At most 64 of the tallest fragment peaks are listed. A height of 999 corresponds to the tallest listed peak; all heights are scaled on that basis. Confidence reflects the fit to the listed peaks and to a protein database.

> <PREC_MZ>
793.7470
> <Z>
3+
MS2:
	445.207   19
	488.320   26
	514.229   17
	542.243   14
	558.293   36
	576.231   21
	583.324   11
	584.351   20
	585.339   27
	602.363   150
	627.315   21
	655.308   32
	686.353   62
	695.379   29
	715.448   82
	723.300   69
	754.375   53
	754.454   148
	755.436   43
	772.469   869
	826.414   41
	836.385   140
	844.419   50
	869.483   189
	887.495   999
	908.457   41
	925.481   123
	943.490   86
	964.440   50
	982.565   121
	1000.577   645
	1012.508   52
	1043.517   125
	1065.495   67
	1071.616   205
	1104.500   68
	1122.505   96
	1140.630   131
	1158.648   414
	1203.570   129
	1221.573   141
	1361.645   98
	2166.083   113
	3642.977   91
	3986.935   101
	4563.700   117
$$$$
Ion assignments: 488.32 y4; 602.36 y5 +N; 715.45 y6 +L; 772.47 y7 +G; 887.50 y8 +D; 1000.58 y9 +I; 1071.62 y10 +A; 1158.65 y11 +S; 576.23 b5; 723.30 b6 +F; 836.39 b7 +I; 964.44 b8 +Q; 1065.50 b9 +T; 1122.51 b10 +G; 1221.57 b11 +V; 584.35 y5-H2O; 585.34 y5-NH3; 754.45 y7-H2O; 755.44 y7-NH3; 869.48 y8-H2O; 982.57 y9-H2O; 1140.63 y11-H2O; 1104.50 b10-H2O; 1203.57 b11-H2O; 1361.65 b13-H2O; 445.21 PAEF internal; 558.29 PAEFI internal; 686.35 PAEFIQ internal
Best candidate: DYPAEFIQTGVSAIDGLNTLVR (confidence 99%)
Theoretical neutral mass: 2378.2118 Da
Error: +3.1 ppm
Bonds covered: 14 of 21
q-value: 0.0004
Source protein: V-type ATP synthase beta chain (atpB, Q184E3)
Location: 122-143
Organism: Clostridioides difficile
Precursor neutral mass: 2378.219 Da
Order not fixed by the main ion series: D1-E5, T19-R22

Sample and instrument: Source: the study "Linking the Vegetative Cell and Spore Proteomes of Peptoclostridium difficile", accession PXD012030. The biological material was derived from Clostridioides difficile 630. The sample: strain: 630; method: 15N metabolic labelling; ZIC-HILIC fractionation; nanoLC FT-ICR MS/MS. Cleavage enzyme: trypsin.